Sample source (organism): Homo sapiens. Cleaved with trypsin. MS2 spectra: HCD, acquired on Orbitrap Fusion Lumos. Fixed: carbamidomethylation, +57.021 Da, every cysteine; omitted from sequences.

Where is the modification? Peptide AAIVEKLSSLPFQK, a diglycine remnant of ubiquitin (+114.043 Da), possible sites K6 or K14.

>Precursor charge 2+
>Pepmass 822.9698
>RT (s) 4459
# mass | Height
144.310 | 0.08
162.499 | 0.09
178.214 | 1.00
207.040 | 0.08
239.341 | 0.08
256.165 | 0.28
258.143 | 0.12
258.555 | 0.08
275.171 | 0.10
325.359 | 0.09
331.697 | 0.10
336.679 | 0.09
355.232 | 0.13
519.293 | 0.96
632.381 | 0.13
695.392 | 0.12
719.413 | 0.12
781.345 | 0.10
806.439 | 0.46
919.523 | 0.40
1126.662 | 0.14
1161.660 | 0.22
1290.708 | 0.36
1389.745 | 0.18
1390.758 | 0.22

The site is K6, that is, AAIVEK[GG]LSSLPFQK. On the basis of y_4+ at 519.293, y_7+ at 806.439 and y_8+ at 919.523, the site that fits is K6, not K14.

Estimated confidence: confident
Identified fragments:
mz,ion
256.165,b_3+
258.143,y_2-NH3+
275.171,y_2+
355.232,b_4+
519.293,y_4+
632.381,y_5+
695.392,y_11++
719.413,y_6+
806.439,y_7+
919.523,y_8+
1126.662,b_10+
1161.660,y_9+
1290.708,y_10+